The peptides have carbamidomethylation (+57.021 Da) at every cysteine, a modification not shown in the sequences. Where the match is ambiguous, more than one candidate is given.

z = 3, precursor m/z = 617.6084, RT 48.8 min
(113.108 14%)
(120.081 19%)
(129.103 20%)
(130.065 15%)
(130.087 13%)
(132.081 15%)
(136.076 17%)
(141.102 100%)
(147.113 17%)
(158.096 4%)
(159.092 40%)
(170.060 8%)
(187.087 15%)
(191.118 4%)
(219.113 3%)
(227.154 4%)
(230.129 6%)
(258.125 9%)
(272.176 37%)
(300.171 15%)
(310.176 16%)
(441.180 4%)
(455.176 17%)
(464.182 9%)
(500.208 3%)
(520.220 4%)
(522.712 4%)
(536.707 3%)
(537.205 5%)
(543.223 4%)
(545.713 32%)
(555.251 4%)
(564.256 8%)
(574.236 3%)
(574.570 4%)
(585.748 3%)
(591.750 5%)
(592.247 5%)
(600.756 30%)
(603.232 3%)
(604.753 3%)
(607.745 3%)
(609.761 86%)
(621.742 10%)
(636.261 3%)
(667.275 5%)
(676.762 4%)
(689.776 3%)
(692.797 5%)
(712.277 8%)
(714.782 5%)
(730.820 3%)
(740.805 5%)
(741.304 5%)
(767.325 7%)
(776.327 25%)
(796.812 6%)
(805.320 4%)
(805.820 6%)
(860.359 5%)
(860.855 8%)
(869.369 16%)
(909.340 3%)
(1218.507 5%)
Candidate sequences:
* IWAFDPNSGLCLEYK plus a calcium ion in place of two protons (+37.947 Da), site not determined | 90%
Protein: Protein AMBP (AMBP, B5XD04)
Protein positions: 308-322
Organism: Salmo salar
Observed mass: 1849.803 Da
Peak identities:
120.08 imm. F
129.10 y1-H2O
130.09 y1-NH3
136.08 imm. Y
147.11 y1
159.09 imm. W
191.12 int(AF-CO)
219.11 int(AF)
230.13 int(WA-CO)
258.13 int(WA)
272.18 a2
300.17 b2
310.18 y2
520.22 int(WAFD)
600.76 y10-H2O++
609.76 y10++
667.28 y11++
740.81 y12++
741.30 y12++ isotope
767.33 y13-H2O++
776.33 y13++
860.36 y14-H2O++
860.86 y14-NH3++
869.37 y14++
1218.51 y10

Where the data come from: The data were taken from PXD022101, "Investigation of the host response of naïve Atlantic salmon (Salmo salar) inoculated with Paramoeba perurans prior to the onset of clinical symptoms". The material is from Salmo salar. Experimental condition: material: blood serum. The proteins were cleaved with trypsin. Mass spectrometer Q Exactive, fragmentation HCD.